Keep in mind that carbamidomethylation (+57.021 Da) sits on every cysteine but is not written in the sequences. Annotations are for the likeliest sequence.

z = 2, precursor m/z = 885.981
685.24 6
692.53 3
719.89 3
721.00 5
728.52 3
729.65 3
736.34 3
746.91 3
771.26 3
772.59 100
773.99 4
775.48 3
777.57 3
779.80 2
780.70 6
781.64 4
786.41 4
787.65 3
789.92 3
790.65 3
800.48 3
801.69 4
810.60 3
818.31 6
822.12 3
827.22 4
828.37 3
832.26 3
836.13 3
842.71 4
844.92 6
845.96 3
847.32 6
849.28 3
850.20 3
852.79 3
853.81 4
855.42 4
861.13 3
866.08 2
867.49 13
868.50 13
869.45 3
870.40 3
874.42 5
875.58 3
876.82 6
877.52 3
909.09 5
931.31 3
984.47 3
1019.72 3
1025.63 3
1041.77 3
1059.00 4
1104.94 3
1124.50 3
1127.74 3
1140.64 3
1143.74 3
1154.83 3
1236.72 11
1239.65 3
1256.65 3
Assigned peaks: y14(2+) or y7-H2O 772.59, b8-H2O 800.48, y11 1236.72
Candidate: LNPPLPEGYFGNAIIR 75%
Precursor neutral mass: 1769.947 Da

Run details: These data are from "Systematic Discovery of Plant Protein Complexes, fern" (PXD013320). Derived from Ceratopteris richardii. Sample conditions: run type: fraction series; material: frond extract; extract: native extract, size exclusion chromatography. The protein sample was treated with trypsin for digestion. Data acquired on Orbitrap Fusion. Fragment tolerance: 0.5 m/z.